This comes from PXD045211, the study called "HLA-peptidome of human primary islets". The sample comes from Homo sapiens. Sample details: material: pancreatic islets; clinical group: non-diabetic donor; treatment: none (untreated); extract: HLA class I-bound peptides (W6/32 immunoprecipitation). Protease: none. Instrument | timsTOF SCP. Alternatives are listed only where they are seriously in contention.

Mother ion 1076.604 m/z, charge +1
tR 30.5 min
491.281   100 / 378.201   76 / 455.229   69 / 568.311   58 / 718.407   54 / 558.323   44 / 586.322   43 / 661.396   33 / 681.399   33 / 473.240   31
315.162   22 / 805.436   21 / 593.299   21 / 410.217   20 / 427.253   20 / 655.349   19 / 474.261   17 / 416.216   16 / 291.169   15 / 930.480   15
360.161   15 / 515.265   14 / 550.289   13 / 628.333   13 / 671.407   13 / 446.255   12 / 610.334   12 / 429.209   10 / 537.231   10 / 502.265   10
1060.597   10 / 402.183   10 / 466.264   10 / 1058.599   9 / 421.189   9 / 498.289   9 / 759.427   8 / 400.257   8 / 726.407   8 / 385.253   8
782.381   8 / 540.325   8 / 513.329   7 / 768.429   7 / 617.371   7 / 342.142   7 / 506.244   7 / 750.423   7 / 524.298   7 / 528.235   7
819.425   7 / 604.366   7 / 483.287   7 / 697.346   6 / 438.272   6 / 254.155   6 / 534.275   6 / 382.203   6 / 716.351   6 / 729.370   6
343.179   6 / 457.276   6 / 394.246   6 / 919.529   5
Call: GTLSGGILSSGK
Certainty: confident
PTMs: none | Molecular formula: C45H81N13O17 | Calculated monoisotopic mass: 1075.5873 Da | Cleavages seen: 8 of 11 | Species: Homo sapiens
Ions assigned:
491.281   100 y5 / 378.201   76 y4 / 455.229   69 b6-H2O / 568.311   58 b7-H2O / 718.407   54 y8 / 558.323   44 a7 / 586.322   43 b7 / 661.396   33 y7 / 681.399   33 b8-H2O / 473.240   31 b6
315.162   22 internal LSGG / 805.436   21 y9 / 593.299   21 ? / 410.217   20 ? / 427.253   20 ? / 655.349   19 ? / 474.261   17 ? / 416.216   16 b5 / 291.169   15 y3 / 930.480   15 b11
360.161   15 ? / 515.265   14 ? / 550.289   13 ? / 628.333   13 ? / 671.407   13 ? / 446.255   12 ? / 610.334   12 ? / 429.209   10 ? / 537.231   10 ? / 502.265   10 ?
1060.597   10 ? / 402.183   10 ? / 466.264   10 ? / 1058.599   9 precursor-H2O / 421.189   9 ? / 498.289   9 ? / 759.427   8 ? / 400.257   8 ? / 726.407   8 ? / 385.253   8 ?
782.381   8 ? / 540.325   8 ? / 513.329   7 ? / 768.429   7 b9-H2O / 617.371   7 ? / 342.142   7 ? / 506.244   7 ? / 750.423   7 ? / 524.298   7 ? / 528.235   7 ?
819.425   7 ? / 604.366   7 y6 / 483.287   7 ? / 697.346   6 ? / 438.272   6 ? / 254.155   6 ? / 534.275   6 ? / 382.203   6 ? / 716.351   6 ? / 729.370   6 ?
343.179   6 ? / 457.276   6 ? / 394.246   6 ? / 919.529   5 ?